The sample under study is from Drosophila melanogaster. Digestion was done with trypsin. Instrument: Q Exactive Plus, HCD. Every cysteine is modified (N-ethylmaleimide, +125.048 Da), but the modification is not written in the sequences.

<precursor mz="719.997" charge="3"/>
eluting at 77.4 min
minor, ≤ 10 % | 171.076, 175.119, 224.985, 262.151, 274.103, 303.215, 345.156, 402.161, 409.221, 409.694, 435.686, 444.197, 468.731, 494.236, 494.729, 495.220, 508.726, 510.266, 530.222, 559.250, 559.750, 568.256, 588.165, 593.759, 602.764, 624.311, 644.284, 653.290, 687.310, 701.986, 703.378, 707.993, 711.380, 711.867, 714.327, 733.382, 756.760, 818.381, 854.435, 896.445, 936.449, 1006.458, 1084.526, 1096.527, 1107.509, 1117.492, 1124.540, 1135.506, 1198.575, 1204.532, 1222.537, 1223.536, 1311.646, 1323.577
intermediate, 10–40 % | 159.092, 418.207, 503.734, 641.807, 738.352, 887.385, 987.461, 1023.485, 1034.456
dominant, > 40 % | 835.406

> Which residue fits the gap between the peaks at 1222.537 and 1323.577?
Subtraction gives 101.040, which matches the residue mass of threonine (T) (101.048).

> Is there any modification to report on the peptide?
No, none.

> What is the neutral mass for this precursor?
It comes to 2156.969 Da, via (m/z − 1.00728) × 3.

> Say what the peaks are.
175.119 y1+; 262.151 y2+; 274.103 b3+; 402.161 b4+; 409.221 y3+; 409.694 y7-NH3++; 418.207 y7++; 435.686 b8-NH3++; 444.197 b8++; 468.731 y8++; 503.734 y9-NH3++; 508.726 b9-H2O++; 510.266 y4+; 530.222 b5+; 559.250 b10-H2O++; 559.750 b10-H2O++ isotope; 568.256 b10++; 602.764 b11-H2O++; 624.311 y5+; 653.290 b12-H2O++; 714.327 parent-NH3+++; 738.352 y6+; 818.381 y7-NH3+; 835.406 y7+; 887.385 b8+; 936.449 y8+; 1006.458 y9-NH3+; 1023.485 y9+; 1034.456 b9+; 1107.509 y10-NH3+; 1117.492 b10-H2O+; 1124.540 y10+; 1135.506 b10+; 1204.532 b11-H2O+; 1222.537 b11+; 1223.536 b11+ isotope; 1323.577 b12+

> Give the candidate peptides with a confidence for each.
* SGEQQKNDFTSTPNNTFSR	99%

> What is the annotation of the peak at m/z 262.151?
m/z 262.151 is assigned as y2+, that is, the last 2 residues (SR), charge 1+.

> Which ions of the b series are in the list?
b3, b4, b5, b8, b9, b10, b11 and b12.